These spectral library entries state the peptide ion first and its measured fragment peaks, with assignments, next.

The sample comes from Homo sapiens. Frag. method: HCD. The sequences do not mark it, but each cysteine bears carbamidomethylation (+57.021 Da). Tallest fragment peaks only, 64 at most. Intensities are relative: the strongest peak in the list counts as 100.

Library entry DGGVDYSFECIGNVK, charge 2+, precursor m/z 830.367
185.056;9.2
187.108;10.8
226.082;9.2
229.119;11.0
230.077;82.9 b3
243.109;30.0
244.093;10.3
246.181;9.3 y2
251.103;10.0 int YS
272.124;11.3 int GVD
283.140;8.8
288.202;35.1
298.139;20.5
301.151;31.7 a4
306.159;12.3
312.155;13.0
316.149;18.7
329.146;22.5 b4
342.178;25.7
348.120;9.6
360.223;10.0 y3
405.227;10.1
413.213;14.0
417.245;43.7 y4
426.162;9.5 b5-H2O
444.173;17.3 b5
479.212;9.2
530.330;13.6 y5
690.363;31.2 y6
813.413;11.4
817.405;16.9
819.404;37.7 y7
820.393;10.1
899.442;14.3
900.450;16.9
966.470;53.0 y8
968.390;10.8
1014.466;16.6
1015.454;27.2
1016.476;14.6
1019.512;55.3
1020.502;26.3
1053.503;95.8 y9
1082.421;37.7
1083.395;17.4
1090.518;15.0
1133.562;17.4
1144.524;13.4
1181.499;20.0
1182.486;15.2
1199.688;33.6
1216.563;49.8 y10
1219.563;10.5
1220.559;14.1
1246.637;9.4
1257.572;12.4
1258.566;19.7
1313.588;9.4 y11-H2O
1317.678;19.0
1331.593;100.0 y11
1344.566;9.6
1347.617;15.0
1372.585;9.4
1373.589;32.5
Estimated probability: 0.99

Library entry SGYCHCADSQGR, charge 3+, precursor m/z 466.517
102.054;10.0
104.682;9.7
110.071;67.4 Imm-H
117.065;35.7 a2
126.124;10.9
129.102;26.2
133.042;13.7 Imm-C(cam)
136.076;100.0 Imm-Y
140.022;11.5
145.060;32.7 b2
147.113;13.5
173.091;23.4
175.118;19.5 y1
193.096;34.6
223.154;21.3
251.150;13.3
259.770;10.7
275.653;10.1
298.096;42.4 int CH
317.906;10.6
321.894;11.3
327.815;9.7
334.837;11.4
353.582;11.4
380.216;14.2
406.123;11.4
418.170;12.3
430.143;11.7
447.232;57.3 y4
448.740;12.4
449.233;12.3
461.155;21.9
506.559;12.6
531.595;12.6
537.216;12.6
545.708;71.7 y9++
546.217;26.2
562.262;42.7 y5
611.969;10.5
624.000;14.0
627.247;33.9 y10++
629.307;16.7
633.295;44.8 y6
634.312;20.7
644.189;13.1
655.753;46.9 y11++
656.254;51.7 y11++ M+1
720.361;16.1
740.079;14.2
793.335;30.5 y7
794.336;37.9
856.785;12.1
927.624;13.3
930.402;28.9 y8
1284.861;21.0
1334.322;17.5
Estimated probability: 0.99

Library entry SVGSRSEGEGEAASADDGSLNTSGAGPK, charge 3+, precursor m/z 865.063
112.435;2.8
115.925;3.1
122.921;3.3
144.822;3.5
159.077;8.0 int AS
159.113;31.3 a2
168.597;4.2
187.072;20.9 int EG
187.109;8.0 b2
189.088;24.5 int TS
191.451;4.4
201.124;4.4 int SL
217.083;8.7 int SE
244.164;7.2 y2
254.030;4.8
258.110;6.9 int GEA
274.103;8.4 int SEG
301.188;24.8 y3
301.958;6.0
314.681;5.5
372.227;6.0 y4
395.175;5.4
429.245;8.3 y5
516.280;21.6 y6
538.237;21.8 b11++
564.751;29.1 b12-H2O++
573.757;28.5 b12++
600.771;8.5 b13-NH3++
609.276;10.4 b13++
617.328;33.1 y7
619.325;8.5
643.786;27.0 b14-H2O++
676.376;8.6
679.814;6.5 y15-H2O++
715.623;7.5
724.345;7.3 y16++
731.370;82.2 y8
844.459;48.7 y9
889.388;30.3 b9
931.483;29.9 y10
946.435;9.2 b10
988.513;60.3 y11
1053.964;10.3 y23++
1075.471;57.8 b11
1103.525;35.5 y12
1146.503;36.1 b12
1200.550;12.2 y13-H2O
1217.539;32.4 b13
1218.558;100.0 y13
1289.599;25.1 y14
1305.562;7.6
1376.626;48.1 y15
1447.689;12.2 y16
1696.498;7.9
1696.922;9.1
2309.474;8.4
Estimated probability: 0.99